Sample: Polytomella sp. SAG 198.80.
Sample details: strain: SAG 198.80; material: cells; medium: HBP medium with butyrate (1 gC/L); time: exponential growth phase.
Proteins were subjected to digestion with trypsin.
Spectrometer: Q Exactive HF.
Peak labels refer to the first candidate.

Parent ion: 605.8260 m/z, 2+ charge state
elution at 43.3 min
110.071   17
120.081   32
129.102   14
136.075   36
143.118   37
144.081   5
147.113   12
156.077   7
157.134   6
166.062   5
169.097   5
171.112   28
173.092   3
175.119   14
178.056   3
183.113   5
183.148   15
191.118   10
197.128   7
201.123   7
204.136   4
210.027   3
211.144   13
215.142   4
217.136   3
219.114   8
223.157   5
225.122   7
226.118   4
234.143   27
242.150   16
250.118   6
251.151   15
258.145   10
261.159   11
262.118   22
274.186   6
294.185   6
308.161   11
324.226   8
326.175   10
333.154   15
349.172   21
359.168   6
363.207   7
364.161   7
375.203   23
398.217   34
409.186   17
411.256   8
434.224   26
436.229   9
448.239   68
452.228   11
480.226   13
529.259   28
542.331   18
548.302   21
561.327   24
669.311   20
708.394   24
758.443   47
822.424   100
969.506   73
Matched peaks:
120.081 → F immonium
129.102 → y1-H2O
143.118 → a2
147.113 → y1
171.112 → b2
191.118 → internal AF-CO
219.114 → internal AF
234.143 → y2
242.150 → b3
261.159 → internal FI
262.118 → internal FN
333.154 → internal AFN
349.172 → y3
375.203 → internal NFI
409.186 → internal FNF
448.239 → y4
480.226 → internal AFNF
561.327 → y5
708.394 → y6
822.424 → y7
969.506 → y8
Rank 1: GIAFNFIVDSK, confident
Chemical formula: C57H87N13O16 | Matched intensity: 55% | Bond coverage: 9 of 10 | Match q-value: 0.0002 | Observed mass: 1209.637 Da | Residues whose order the peaks leave open: G1-I2